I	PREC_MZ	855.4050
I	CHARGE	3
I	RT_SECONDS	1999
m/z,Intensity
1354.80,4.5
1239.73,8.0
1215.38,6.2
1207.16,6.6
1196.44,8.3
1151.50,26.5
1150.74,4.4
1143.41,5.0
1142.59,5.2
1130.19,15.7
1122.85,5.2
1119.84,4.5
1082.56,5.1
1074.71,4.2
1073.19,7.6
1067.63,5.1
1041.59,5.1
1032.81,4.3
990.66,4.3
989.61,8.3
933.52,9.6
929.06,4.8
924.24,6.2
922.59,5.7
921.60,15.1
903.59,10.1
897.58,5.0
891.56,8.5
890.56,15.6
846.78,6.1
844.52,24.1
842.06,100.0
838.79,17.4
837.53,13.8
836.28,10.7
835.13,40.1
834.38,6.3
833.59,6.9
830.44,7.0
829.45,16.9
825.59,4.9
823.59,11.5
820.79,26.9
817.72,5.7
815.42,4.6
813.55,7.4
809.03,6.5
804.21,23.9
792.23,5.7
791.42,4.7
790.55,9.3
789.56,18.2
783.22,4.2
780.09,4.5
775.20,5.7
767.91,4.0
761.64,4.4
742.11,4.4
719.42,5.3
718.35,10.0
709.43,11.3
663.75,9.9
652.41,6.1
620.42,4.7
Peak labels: 718.35 y(6), 833.59 y(7) +D, 890.56 y(8) +G, 989.61 y(9) +V, 1239.73 y(11) +SY, 620.42 y(11)(2+), 1354.80 y(12) +D, 652.41 b(6), 709.43 b(7) +G, 897.58 b(8) +M[Carbamidomethyl], 1082.56 b(10) +GQ, 663.75 b(12)(2+) +KD, 719.42 y(6) isotope, 891.56 y(8) isotope, 990.66 y(9) isotope
Proposed peptide: HQGVMVGM[Carbamidomethyl]GQKDSYVGDEAQSKR
Reliability: 10%
Runners-up: [Carbamidomethyl]-HQGVMVGMGQKDSYVGDEAQSKR (10%); HQGVM[Carbamidomethyl]VGMGQKDSYVGDEAQSKR (10%); H[Carbamidomethyl]QGVMVGMGQKDSYVGDEAQSKR (5%); other (65%)
The peaks do not settle the modification site.
Neutral mass: 2563.193 Da

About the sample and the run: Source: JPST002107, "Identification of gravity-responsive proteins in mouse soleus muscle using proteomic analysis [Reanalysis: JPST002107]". The sample was prepared from Mus musculus. The sample: strain: C57BL/6J; material: soleus muscle; treatment: hindlimb unloading. Enzymatic digestion was performed using trypsin. The experiment used LTQ Orbitrap Elite as its mass spectrometer. Expect fragment mass errors of up to 0.5 m/z.